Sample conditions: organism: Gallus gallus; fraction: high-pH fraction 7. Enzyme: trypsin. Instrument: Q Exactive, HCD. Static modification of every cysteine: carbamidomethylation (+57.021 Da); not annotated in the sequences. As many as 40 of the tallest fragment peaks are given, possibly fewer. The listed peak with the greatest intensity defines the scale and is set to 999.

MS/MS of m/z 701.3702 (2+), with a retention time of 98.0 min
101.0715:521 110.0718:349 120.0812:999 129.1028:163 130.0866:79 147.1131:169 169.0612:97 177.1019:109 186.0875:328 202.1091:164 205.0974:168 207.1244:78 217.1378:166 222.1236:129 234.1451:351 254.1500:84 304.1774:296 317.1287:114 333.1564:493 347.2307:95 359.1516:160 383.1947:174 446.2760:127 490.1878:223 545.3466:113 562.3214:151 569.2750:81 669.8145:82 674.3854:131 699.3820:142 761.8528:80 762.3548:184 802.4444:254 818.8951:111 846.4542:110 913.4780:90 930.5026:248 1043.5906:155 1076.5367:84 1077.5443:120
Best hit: ATGELQQEVSALR
Confidence: 99%
Formula: C58H100N18O22
Calculated monoisotopic mass: 1400.7260 Da
Error: -0.1 ppm
Matched intensity: 23%
Bonds covered: 6 of 12
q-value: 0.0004
Source protein: Sad1 and UNC84 domain containing 2 (SUN2, A0A8V0YMK5)
Position in protein: 391-403
Protein's organism: Gallus gallus
Neutral mass: 1400.726 Da
Order not fixed by the main ion series: A1-E4, S10-R13
Ions assigned: y4 (446.28); y5 (545.35); y6 (674.39); y7 (802.44); y8 (930.50); y9 (1043.59); b4 (359.15); y8-NH3 (913.48); Imm-Q (101.07)
Likely co-fragmented peptide: FGQMLGQNM(ox)TEFHSQISK, 3+, precursor 700.33. Ions: y1 (147.11); b2 (205.10); y2 (234.15); b3 (333.16); y3 (347.23); y5 (562.32); y6 (699.38); y7 (846.45); y9 (1076.54)